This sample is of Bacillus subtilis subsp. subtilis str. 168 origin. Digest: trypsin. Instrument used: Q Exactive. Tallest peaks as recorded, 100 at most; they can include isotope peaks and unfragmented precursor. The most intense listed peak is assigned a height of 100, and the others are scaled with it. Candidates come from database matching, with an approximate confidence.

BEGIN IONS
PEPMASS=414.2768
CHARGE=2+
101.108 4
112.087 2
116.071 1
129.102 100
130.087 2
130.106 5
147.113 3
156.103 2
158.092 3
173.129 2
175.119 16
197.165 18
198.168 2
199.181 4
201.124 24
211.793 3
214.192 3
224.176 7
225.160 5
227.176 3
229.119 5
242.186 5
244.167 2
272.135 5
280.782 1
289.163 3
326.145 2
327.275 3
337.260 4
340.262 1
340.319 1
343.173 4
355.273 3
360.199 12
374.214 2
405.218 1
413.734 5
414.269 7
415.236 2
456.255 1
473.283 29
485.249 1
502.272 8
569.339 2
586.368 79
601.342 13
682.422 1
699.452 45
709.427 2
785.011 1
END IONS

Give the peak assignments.
ion	m/z
y1	175.119
y2	289.163
y3	360.199
y4	473.283
y5	586.368
y6	699.452
b2	242.186
b3	355.273
y1-NH3	158.092
y2-NH3	272.135
y3-NH3	343.173
y4-NH3	456.255
y5-NH3	569.339
y6-NH3	682.422
b2-H2O	224.176
b2-NH3	225.160
b3-H2O	337.260
a1	101.108
a2	214.192
a3	327.275
int. LL-CO	199.181
int. LL	227.176
int. LLI	340.262
R-NH3 immonium	112.087

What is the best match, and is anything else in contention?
{"KLLIANR": "99%"}

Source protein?
Biotin carboxylase 1 (accC1, P49787), residues 4 to 10.

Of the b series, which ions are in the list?
b2 and b3.